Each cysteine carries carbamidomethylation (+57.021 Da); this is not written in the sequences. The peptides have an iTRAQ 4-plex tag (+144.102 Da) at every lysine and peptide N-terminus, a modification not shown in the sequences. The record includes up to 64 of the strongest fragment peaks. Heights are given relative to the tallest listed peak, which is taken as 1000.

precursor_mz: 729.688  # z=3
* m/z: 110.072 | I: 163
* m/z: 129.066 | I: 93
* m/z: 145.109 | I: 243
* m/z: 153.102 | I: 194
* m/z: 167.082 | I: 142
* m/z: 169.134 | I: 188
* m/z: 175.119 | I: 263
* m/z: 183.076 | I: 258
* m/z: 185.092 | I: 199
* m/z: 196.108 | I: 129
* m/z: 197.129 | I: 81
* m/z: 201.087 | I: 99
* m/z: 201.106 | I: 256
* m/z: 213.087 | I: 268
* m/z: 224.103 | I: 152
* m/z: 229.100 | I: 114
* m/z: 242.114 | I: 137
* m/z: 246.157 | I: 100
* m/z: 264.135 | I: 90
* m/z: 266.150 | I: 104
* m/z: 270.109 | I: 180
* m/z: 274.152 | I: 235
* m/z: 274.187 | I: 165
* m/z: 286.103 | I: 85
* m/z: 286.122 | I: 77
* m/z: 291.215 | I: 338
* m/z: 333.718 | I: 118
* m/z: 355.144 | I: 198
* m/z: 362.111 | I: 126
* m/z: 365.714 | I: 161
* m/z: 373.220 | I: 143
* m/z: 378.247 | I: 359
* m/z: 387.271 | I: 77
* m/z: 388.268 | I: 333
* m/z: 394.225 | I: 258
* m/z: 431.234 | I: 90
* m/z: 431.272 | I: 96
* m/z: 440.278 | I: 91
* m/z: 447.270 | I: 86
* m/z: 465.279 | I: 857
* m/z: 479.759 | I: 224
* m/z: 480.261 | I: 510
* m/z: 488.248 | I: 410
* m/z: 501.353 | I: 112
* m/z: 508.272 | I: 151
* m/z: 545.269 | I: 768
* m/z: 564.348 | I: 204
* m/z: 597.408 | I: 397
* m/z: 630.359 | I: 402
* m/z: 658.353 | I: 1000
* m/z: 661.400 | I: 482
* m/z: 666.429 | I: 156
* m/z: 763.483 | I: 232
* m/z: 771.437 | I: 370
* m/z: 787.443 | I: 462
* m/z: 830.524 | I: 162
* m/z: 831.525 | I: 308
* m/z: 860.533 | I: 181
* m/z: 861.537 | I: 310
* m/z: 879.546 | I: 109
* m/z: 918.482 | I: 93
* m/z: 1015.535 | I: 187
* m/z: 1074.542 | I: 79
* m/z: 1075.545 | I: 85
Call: EVDGLLTSDPMGS(ph)PVSSK [high]
Mods: phosphorylation on S13
Chemical formula: C84[13C]6H152N21[15N]2O35PS
Explained intensity: 60%
From protein: Ataxin-2-like protein (Atxn2l, Q7TQH0)
Position in protein: 585-602
Taxon: Mus musculus
Order not shown by the fragments: T7-D9, P10-S13
Marked peaks:
| m/z | ion |
|---|---|
| 145.109 | intact tag |
| 169.134 | PV-CO internal |
| 185.092 | DP-CO internal |
| 197.129 | PV internal |
| 201.106 | PM-CO internal |
| 213.087 | DP internal |
| 229.100 | PM internal |
| 246.157 | a1 |
| 274.152 | b1 |
| 274.187 | y1-NH3 |
| 286.122 | PMG internal |
| 291.215 | y1 |
| 365.714 | y6-H3PO4^2 |
| 373.220 | b2 |
| 378.247 | y2 |
| 394.225 | y7-H3PO4^2 |
| 447.270 | y3-H2O |
| 465.279 | y3 |
| 488.248 | b3 |
| 508.272 | y9-H3PO4^2 |
| 545.269 | b4 |
| 564.348 | y4 |
| 630.359 | a5 |
| 658.353 | b5 |
| 661.400 | y5 |
| 771.437 | b6 |
| 787.443 | y7-H3PO4 |
| 918.482 | y8-H3PO4 |
| 1015.535 | y9-H3PO4 |
| 1074.542 | b9 |
| 1075.545 | b9 M+1 |

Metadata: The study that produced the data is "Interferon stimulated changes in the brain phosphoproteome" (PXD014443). The biological source of the sample is Mus musculus. Sample conditions: material: primary astrocytes; extract: singly phosphorylated peptides; fraction: 2. The protease here was trypsin. Tandem mass spectra were obtained on Q Exactive.